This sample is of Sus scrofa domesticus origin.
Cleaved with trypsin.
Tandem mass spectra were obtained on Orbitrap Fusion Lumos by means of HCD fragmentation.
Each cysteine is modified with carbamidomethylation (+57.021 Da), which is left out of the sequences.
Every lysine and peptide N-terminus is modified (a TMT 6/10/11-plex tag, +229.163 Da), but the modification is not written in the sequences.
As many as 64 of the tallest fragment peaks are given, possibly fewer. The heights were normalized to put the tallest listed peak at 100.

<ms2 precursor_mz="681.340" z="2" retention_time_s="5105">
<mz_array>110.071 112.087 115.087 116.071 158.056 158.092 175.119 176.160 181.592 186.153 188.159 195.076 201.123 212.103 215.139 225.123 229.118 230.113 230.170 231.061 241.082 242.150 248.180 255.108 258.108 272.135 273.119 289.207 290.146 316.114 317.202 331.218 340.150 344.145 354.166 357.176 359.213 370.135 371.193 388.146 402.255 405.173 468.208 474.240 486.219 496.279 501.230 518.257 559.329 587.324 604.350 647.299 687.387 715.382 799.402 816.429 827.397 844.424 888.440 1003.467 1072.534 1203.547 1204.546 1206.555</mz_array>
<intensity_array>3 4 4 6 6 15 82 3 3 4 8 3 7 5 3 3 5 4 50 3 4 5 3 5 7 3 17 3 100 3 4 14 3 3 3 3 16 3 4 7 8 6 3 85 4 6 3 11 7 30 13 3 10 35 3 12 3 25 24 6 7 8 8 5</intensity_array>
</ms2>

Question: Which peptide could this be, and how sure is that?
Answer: EDLQELN(deam)DR, 0.99

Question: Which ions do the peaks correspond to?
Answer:
* 290.146 = y2
* 474.240 = b2
* 175.119 = y1
* 230.170 = intact tag
* 715.382 = b4
* 587.324 = b3
* 844.424 = b5
* 888.440 = y7
* 273.119 = y2-NH3
* 359.213 = b1
* 158.092 = y1-NH3
* 331.218 = a1
* 816.429 = a5
* 518.257 = y4
* 687.387 = a4
* 559.329 = a3
* 201.123 = internal DL-CO
* 1072.534 = b7
* 388.146 = y3-NH3
* 258.108 = internal QE
* 405.173 = y3
* 1003.467 = y8
* 229.118 = internal DL
* 242.150 = internal LQ
* 371.193 = internal LQE
* 486.219 = internal DLQE
* 230.113 = internal QE-CO
* 112.087 = imm. R-NH3
* 357.176 = internal DLQ
* 827.397 = b5-NH3
* 231.061 = internal N(deam)D
* 501.230 = y4-NH3
* 272.135 = y2-H2O
* 647.299 = y5
* 344.145 = internal LN(deam)D

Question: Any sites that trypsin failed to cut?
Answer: The peptide contains none.